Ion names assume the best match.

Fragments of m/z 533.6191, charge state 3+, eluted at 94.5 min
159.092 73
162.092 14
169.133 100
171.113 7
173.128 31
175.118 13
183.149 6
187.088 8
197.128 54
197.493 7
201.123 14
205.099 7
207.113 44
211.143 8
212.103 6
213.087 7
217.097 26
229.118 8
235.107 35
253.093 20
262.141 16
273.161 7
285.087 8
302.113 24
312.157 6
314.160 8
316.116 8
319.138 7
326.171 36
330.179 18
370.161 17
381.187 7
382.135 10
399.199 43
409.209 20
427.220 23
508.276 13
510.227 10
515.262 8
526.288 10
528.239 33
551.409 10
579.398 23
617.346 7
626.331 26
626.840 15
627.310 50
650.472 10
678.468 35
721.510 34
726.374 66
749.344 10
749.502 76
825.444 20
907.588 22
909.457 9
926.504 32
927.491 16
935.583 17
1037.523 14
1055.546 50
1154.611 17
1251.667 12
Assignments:
- 262.141: y2
- 399.199: y3
- 528.239: y4
- 627.310: y5
- 314.160: y5++
- 726.374: y6
- 825.444: y7
- 926.504: y8
- 1055.546: y9
- 1154.611: y10
- 1251.667: y11
- 626.331: y11++
- 235.107: b2
- 381.187: y3-H2O
- 510.227: y4-H2O
- 909.457: y8-NH3
- 1037.523: y9-H2O
- 217.097: b2-H2O
- 330.179: b3-H2O
- 207.113: a2
- 326.171: internal-PVE
- 382.135: internal-EHD
- 427.220: internal-PVET
- 526.288: internal-PVETV
Best hit: FSLPVETVVVEHDK, very strong, 99%
Precursor mass error: +0.2 ppm; Explained intensity: 44%; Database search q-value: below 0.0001; Order taken from the database: F1-S2, D13-K14

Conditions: The sample comes from Cupriavidus metallidurans CH34. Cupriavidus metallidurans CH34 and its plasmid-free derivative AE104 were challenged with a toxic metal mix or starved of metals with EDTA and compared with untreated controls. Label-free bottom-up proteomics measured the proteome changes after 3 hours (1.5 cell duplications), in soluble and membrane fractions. The sample: medium: Tris-buffered mineral salt medium with sodium gluconate. Digestion of the proteins employed trypsin. Spectra were acquired by HCD fragmentation; the instrument was Orbitrap Exploris 480.